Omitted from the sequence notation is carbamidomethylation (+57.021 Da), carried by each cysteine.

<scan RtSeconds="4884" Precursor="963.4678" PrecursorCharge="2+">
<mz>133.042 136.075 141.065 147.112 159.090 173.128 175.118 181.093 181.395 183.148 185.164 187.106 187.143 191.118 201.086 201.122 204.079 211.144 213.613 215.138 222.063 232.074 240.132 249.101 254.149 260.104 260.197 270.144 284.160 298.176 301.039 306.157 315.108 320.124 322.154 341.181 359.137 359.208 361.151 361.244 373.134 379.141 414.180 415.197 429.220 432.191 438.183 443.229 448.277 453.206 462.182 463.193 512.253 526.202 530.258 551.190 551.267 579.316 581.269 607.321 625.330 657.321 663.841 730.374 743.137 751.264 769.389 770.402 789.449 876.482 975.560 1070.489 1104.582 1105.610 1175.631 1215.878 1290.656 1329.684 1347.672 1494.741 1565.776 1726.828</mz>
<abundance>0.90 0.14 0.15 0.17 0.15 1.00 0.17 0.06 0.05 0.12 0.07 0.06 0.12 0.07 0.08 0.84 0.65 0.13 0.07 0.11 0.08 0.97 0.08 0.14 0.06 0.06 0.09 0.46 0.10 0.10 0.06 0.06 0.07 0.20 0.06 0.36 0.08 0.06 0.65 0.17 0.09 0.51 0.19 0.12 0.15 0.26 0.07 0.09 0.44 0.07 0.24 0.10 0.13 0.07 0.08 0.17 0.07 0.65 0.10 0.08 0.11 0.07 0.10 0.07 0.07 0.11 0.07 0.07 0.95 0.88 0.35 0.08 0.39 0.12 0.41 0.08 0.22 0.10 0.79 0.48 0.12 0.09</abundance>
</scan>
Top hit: TVCAFGDAEVSPIMSTLK
P(correct): 99%
Other possibilities: nothing close
Mods: only the fixed ones | Formula: C83H136N20O28S2 | Error: -3.3 ppm | Intensity explained: 73% | Bonds covered: 15 of 17 | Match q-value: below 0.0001 | Protein's organism: Nitrospira moscoviensis | Neutral mass: 1924.921 Da | Stretches of unproven order: T1-V2, P12-I13
Peaks accounted for: 173.128: a2, 232.074: internal-CA, 789.449: y7, 133.042: immonium C(cam), 876.482: y8, 201.122: b2, 1347.672: y13, 361.151: b3, 204.079: internal-CA-CO, 579.316: y5, 379.141: internal-CAF, 1494.741: y14, 448.277: y4, 1175.631: y11, 1104.582: y10, 975.560: y9, 432.191: b4, 1290.656: y12, 320.124: internal-FGD, 414.180: b4-H2O, 361.244: y3, 147.112: y1, 211.144: internal-PI, 183.148: internal-PI-CO, 187.143: internal-TL-CO, 1565.776: y15, 215.138: internal-TL, 298.176: internal-SPI, 1329.684: y13-H2O, 284.160: internal-VSP, 260.197: y2, 373.134: internal-GDAE, 201.086: internal-AE, 530.258: internal-PIMST, 260.104: internal-VC, 187.106: internal-VS

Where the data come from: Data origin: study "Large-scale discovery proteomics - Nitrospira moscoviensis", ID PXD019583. Sampled organism(s): Nitrospira moscoviensis. The sample: run type: fraction series; strain: M-1; genome: NZ_CP011801.1; material: cells; medium: NOB mineral salts medium with nitrite; setting: membrane bioreactor, steady state; extract: soluble protein fraction, high pH reversed-phase fractionated; fraction: high pH fraction 6. Digestion: trypsin. The instrument was Q Exactive.